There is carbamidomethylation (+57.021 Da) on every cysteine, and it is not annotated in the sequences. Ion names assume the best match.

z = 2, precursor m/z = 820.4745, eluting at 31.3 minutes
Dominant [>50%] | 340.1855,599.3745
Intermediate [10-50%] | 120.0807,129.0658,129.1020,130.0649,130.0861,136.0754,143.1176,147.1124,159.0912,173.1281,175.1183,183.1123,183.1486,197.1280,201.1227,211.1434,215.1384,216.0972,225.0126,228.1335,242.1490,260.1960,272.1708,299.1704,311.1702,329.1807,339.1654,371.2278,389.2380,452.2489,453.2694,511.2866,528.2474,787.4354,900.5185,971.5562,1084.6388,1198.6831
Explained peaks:
  129.1020 y1-H2O
  130.0861 y1-NH3
  147.1124 y1
  173.1281 a2
  183.1123 b2-H2O
  183.1486 int. PL-CO
  201.1227 b2
  211.1434 int. PL
  216.0972 int. SQ
  228.1335 int. LN
  242.1490 int. QL
  260.1960 y2
  299.1704 int. NLA
  311.1702 b3-H2O
  329.1807 b3
  340.1855 int. PLE
  371.2278 y3-H2O
  389.2380 y3
  453.2694 int. PLEI
  599.3745 y5
  787.4354 y7
  900.5185 y8
  971.5562 y9
  1084.6388 y10
  1198.6831 y11
ID: LSQLNLAIGMPLEIK
Estimated confidence: secure
Lower-ranked matches: nothing close
Elemental formula: C74H130N18O21S
Theoretical neutral mass: 1638.9379 Da
Share of listed intensity explained: 69%
Bonds covered: 11 of 14
Protein: DNA-directed RNA polymerase subunit alpha (rpoA, Q1Q168)
Species: Kuenenia stuttgartiensis
Neutral mass: 1638.934 Da

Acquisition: Species listed for the study: Candidatus Kuenenia stuttgartensis and Candidatus Brocadia sapporoensis. Experimental condition: material: enrichment culture biomass. Digestion of the proteins employed trypsin. Which instrument and fragmentation? Q Exactive and HCD.